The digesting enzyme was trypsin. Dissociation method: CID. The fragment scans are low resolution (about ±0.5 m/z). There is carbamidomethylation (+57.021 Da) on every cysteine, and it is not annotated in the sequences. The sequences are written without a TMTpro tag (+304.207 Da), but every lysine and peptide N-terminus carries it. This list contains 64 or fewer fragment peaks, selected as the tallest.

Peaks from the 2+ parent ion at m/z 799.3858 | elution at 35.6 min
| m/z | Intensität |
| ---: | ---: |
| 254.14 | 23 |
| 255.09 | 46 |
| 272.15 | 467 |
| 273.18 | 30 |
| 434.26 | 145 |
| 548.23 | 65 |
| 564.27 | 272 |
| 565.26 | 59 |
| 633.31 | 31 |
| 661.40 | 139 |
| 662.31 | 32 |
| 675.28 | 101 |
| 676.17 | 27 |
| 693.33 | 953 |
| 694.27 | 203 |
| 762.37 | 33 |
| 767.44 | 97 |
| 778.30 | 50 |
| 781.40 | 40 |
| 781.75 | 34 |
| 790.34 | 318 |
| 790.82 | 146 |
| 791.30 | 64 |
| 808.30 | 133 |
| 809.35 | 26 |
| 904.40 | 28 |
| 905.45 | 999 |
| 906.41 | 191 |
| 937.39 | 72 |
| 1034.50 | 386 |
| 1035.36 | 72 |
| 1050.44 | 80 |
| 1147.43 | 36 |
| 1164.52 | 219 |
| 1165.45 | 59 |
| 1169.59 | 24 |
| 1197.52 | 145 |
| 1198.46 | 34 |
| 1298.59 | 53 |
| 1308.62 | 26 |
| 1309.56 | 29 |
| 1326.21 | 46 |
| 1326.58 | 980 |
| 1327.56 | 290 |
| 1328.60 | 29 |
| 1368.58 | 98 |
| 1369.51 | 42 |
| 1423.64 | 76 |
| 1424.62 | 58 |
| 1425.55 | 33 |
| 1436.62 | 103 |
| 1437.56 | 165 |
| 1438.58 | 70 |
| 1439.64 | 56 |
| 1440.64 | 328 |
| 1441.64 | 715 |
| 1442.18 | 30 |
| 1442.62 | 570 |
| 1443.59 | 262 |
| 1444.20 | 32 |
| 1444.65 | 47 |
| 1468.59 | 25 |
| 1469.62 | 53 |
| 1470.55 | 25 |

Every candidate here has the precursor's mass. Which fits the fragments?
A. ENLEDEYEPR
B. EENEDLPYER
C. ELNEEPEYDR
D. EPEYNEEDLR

A
How many b and y ions match? 16 for A, 6 for B, 8 for C and 5 for D.

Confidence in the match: confident
Fragment annotation: y2-H2O = 254.14; y2-NH3 = 255.09; y2 = 272.15; b1 = 434.26; b2 = 548.23; y4 = 564.27; y4 isotope = 565.26; a3 = 633.31; b3 = 661.40; b3 isotope = 662.31; y5-H2O = 675.28; y5-H2O isotope = 676.17; y5 = 693.33; y5 isotope = 694.27; a4 = 762.37; y6 = 808.30; y6 isotope = 809.35; b5 = 905.45; b5 isotope = 906.41; y7 = 937.39; b6 = 1034.50; b6 isotope = 1035.36; y8 = 1050.44; y9-NH3 = 1147.43; y9 = 1164.52; y9 isotope = 1165.45; a7 = 1169.59; b7 = 1197.52; b7 isotope = 1198.46; a8 = 1298.59; b8-H2O = 1308.62; b8-NH3 = 1309.56; b8 = 1326.58; b8 isotope = 1327.56; b9 = 1423.64; b9 isotope = 1424.62